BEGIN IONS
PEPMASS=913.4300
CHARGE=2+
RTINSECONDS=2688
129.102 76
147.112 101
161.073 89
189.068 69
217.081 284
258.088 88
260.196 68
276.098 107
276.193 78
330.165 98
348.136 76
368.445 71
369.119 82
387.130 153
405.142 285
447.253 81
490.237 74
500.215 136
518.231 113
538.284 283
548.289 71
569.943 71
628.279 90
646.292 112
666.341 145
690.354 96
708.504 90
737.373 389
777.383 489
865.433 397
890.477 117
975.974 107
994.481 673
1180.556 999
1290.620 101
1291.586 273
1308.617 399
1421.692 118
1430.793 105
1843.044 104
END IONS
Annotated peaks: 147.11 -> y1, 260.20 -> y2, 538.28 -> y4, 666.34 -> y5, 737.37 -> y6, 865.43 -> y7, 994.48 -> y8, 1180.56 -> y9, 1308.62 -> y10, 1421.69 -> y11, 189.07 -> b2, 276.10 -> b3, 405.14 -> b4, 518.23 -> b5, 646.29 -> b6, 129.10 -> y1-H2O, 1290.62 -> y10-H2O, 1291.59 -> y10-NH3, 258.09 -> b3-H2O, 387.13 -> b4-H2O, 500.22 -> b5-H2O, 628.28 -> b6-H2O, 161.07 -> a2, 217.08 -> internal SE, 330.17 -> internal SEL
Best candidate: GMSELQWEQAQDYLK (0.90)
Modified residues: none
Chemical formula: C80H120N20O27S
Mass error: +5.6 ppm
Share of listed intensity explained: 77%
Bond coverage: 12 of 14
Species: Homo sapiens
Stretches of unproven order: G1-M2, D12-Y13

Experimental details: Sample origin: Homo sapiens. The fragmentation method was HCD.